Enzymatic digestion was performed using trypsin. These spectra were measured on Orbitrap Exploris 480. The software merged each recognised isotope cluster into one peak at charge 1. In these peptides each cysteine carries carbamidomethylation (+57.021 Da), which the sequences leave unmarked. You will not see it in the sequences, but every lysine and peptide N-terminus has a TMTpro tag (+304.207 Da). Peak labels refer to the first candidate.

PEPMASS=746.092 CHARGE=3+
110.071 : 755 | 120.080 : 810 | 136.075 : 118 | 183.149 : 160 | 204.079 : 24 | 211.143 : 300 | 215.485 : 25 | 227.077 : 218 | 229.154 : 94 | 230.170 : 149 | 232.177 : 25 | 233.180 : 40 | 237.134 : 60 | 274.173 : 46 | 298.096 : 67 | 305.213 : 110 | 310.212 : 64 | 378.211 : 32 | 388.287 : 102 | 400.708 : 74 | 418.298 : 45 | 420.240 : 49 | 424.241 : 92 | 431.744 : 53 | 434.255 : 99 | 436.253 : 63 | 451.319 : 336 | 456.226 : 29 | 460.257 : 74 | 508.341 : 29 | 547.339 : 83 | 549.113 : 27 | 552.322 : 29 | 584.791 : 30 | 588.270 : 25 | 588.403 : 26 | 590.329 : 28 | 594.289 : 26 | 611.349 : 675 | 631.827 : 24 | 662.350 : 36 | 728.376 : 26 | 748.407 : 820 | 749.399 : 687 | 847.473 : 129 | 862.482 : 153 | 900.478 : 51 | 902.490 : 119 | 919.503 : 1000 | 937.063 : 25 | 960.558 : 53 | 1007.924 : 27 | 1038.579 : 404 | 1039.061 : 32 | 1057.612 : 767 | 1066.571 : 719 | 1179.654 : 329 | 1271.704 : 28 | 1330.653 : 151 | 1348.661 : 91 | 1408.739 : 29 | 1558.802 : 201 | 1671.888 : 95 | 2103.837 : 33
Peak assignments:
y1+ +K	451.319
y2+ +C	611.349
y3+ +H	748.407
y4+ +V	847.473
y4++	424.241
y5+ +L	960.558
y6+ +P	1057.612
b1+ +E	434.255
b2+ +L	547.339
b4+ +SD	749.399
b5+ +L	862.482
b6+ +G	919.503
b7+ +F	1066.571
b8+ +I	1179.654
a7+	1038.579
int. IP-CO	183.149
int. IP	211.143
int. VH	237.134
int. HC	298.096
int. PLV	310.212
Imm-H	110.071
Imm-F	120.080
cleaved tag	305.213
Possible identities:
1. ELSDLGFIPLVHCK - confident
Elemental formula: C90[13C]14H168N20[15N]4O27S; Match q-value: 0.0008; Observed mass: 2235.254 Da; Order not shown by the fragments: S3-D4